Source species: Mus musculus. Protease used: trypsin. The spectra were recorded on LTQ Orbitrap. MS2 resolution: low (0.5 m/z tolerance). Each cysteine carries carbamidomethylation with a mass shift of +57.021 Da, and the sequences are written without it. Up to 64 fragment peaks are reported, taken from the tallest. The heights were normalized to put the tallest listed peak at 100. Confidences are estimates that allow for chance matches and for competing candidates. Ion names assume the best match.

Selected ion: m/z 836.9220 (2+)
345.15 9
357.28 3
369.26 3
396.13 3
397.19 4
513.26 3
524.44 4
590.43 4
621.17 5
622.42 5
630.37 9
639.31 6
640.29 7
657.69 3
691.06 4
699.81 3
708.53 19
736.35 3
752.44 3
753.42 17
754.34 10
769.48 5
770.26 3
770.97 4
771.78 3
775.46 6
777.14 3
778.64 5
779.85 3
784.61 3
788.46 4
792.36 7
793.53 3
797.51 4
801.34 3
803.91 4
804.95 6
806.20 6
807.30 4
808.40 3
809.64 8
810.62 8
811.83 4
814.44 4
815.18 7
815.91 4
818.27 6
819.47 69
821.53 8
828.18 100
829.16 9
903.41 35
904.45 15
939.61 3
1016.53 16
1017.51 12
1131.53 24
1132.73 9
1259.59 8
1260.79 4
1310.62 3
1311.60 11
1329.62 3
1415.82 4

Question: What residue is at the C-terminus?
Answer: That is lysine (K).

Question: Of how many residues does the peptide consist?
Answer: Residues: 16.

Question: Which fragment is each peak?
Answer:
mz,ion
345.15,y3
396.13,b4-H2O
397.19,b4-NH3
630.37,y12++
639.31,b6-H2O
640.29,b6-NH3
708.53,y14++
752.44,b7-H2O
753.42,b7-NH3
754.34,b7-NH3 isotope
828.18,p-H2O++
903.41,y9
904.45,y9 isotope
1016.53,y10
1017.51,y10 isotope
1131.53,y11
1132.73,y11 isotope
1259.59,y12
1260.79,y12 isotope
1310.62,b13-H2O
1311.60,b13-NH3
1415.82,y14

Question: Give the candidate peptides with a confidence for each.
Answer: QEGVKDLPSESSAPTK
Estimated probability: 0.99

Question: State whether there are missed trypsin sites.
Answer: The count is 1, after K5.

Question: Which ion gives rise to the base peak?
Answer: The annotation at m/z 828.18 is p-H2O++, which stands for the whole peptide after loss of water.